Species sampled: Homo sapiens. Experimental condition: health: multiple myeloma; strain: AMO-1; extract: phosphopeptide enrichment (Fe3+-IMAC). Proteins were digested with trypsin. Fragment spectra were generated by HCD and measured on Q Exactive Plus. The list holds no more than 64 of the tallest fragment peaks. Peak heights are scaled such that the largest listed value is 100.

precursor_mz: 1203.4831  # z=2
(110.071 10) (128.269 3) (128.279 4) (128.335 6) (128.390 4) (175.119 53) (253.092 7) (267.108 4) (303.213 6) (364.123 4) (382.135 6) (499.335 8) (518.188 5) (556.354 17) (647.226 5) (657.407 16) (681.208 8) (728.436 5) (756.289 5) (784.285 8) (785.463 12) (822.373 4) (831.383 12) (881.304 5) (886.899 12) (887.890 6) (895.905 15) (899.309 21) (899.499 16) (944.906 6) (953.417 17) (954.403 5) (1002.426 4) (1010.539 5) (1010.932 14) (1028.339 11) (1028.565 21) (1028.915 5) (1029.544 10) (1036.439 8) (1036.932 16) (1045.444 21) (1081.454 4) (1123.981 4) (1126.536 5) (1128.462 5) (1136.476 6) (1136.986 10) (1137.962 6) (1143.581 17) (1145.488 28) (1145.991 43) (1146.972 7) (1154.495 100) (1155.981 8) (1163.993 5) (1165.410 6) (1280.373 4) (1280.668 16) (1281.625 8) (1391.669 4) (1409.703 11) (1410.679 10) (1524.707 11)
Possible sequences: {"FAS[+79.9663]DDEHDEHDENGATGPVKR": "99%"}
Chemical formula: C95H141N30O42P
Intensity explained: 64%
Bond coverage: 15 of 20
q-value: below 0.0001
Source protein: Lupus La protein (SSB, P05455)
Organism: Homo sapiens
Annotated peaks:
ion	m/z
precursor-H3PO4++	1154.495
y1	175.119
b8-H3PO4	899.309
y19-H3PO4++	1045.444
y10	1028.565
y17++	953.417
y5	556.354
y11	1143.581
y6	657.407
y9	899.499
y16++	895.905
y18++	1010.932
y8	785.463
y16-H2O++	886.899
y15++	831.383
y14	1524.707
H immonium	110.071
y4	499.335
b7-H3PO4	784.285
HD internal	253.092
y17-NH3++	944.906
b10-H3PO4	1165.410
y2	303.213
DEH internal	382.135
b5-H3PO4	518.188
y7	728.436
y10-H2O	1010.539
b6-H3PO4	647.226
y11-NH3	1126.536
y15-H2O++	822.373
EH internal	267.108
DEH-H2O internal	364.123
y13-H2O	1391.669
y18-NH3++	1002.426